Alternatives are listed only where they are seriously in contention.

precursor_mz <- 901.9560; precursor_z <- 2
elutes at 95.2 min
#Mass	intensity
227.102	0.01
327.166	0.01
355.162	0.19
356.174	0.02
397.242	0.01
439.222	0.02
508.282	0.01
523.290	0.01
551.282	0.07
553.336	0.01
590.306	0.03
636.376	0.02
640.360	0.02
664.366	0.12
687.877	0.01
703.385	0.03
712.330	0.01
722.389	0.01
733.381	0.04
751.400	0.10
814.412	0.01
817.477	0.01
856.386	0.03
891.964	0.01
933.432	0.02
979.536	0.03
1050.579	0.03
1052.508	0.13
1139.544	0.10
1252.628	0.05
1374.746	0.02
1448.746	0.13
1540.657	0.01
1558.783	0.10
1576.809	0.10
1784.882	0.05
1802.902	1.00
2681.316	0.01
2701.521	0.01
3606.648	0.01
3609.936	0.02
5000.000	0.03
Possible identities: {"PEQPVLSPVSGC(+57.02)IYEK": "99%"}
Elemental formula: C80H127N19O26S
Mass error: +3.0 ppm
Cleavages seen: 8 of 15
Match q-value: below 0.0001
Precursor neutral mass: 1801.897 Da
Order not shown by the fragments: P1-E2, P4-V5, P8-V9, S10-G11, C12-I13, Y14-K16
Peaks accounted for:
  227.102 b2
  327.166 a3
  355.162 b3
  397.242 internal PVLS
  439.222 y3
  523.290 a5
  551.282 b5
  636.376 a6
  664.366 b6
  712.330 y5
  733.381 b7-H2O
  751.400 b7
  856.386 y7
  1052.508 y9
  1139.544 y10
  1252.628 y11
  1448.746 y13
  1558.783 y14-H2O
  1576.809 y14
  1802.902 precursor

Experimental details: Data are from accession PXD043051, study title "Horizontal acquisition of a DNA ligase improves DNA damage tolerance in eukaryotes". Sample species: Adineta vaga. Sample conditions: material: whole animal soluble protein extract. Proteins were cut into peptides with trypsin. Spectra were acquired on timsTOF Pro.